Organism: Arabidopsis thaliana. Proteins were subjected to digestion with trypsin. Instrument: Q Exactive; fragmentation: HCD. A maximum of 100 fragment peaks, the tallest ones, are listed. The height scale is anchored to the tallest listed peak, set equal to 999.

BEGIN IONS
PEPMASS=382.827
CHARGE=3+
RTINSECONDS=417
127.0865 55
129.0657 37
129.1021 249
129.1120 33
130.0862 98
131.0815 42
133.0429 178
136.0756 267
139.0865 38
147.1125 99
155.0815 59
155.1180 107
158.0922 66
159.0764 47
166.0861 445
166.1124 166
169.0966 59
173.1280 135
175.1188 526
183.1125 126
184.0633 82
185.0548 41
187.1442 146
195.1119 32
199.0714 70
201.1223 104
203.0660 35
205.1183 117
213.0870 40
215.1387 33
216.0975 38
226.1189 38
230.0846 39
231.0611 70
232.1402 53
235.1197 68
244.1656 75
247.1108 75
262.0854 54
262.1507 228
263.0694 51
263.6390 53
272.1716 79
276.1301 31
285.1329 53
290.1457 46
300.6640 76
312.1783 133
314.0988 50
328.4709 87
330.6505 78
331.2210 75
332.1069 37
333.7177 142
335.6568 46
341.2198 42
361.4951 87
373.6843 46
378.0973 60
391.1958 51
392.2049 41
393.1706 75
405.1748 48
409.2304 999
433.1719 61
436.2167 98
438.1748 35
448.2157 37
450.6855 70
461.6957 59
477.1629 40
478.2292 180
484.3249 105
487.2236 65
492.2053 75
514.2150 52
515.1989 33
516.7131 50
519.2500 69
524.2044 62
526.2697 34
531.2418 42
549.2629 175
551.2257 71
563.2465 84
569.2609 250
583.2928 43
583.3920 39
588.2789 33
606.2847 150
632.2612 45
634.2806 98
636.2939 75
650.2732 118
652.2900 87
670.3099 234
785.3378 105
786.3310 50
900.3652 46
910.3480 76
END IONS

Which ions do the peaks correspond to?
175.1188 → y1+ +R
312.1783 → y2+ +H
409.2304 → y3+ +P
205.1183 → y3++
569.2609 → y4+ +C(+57.02)
285.1329 → y4++
670.3099 → y5+ +T
335.6568 → y5++
785.3378 → y6+ +D
393.1706 → y6++
900.3652 → y7+ +D
450.6855 → y7++
524.2044 → y8++ +M(+15.99)
247.1108 → b2+ +VM(+15.99)
477.1629 → b4+ +DD
158.0922 → y1-NH3+
392.2049 → y3-NH3+
652.2900 → y5-H2O+
492.2053 → y8-CH4SO++
515.1989 → y8-H2O++
183.1125 → b2-CH4SO+
514.2150 → b5-CH4SO+
361.4951 → prec-CH4SO+++
314.0988 → int. DDT-H2O
332.1069 → int. DDT
378.0973 → int. M(+15.99)DD
129.1120 → imm(R)
133.0429 → imm(C(cam))

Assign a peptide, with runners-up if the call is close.
VM(+15.99)DDTC(+57.02)PHR
Estimated confidence: high, 99%
Alternatives: nothing close

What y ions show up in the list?
y1, y2, y3, y4, y5, y6, y7 and y8.

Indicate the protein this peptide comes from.
Protochlorophyllide-dependent translocon component 52, chloroplastic (PTC52, Q8W496), residues 122 to 130; number of other genes with the same peptide: 3.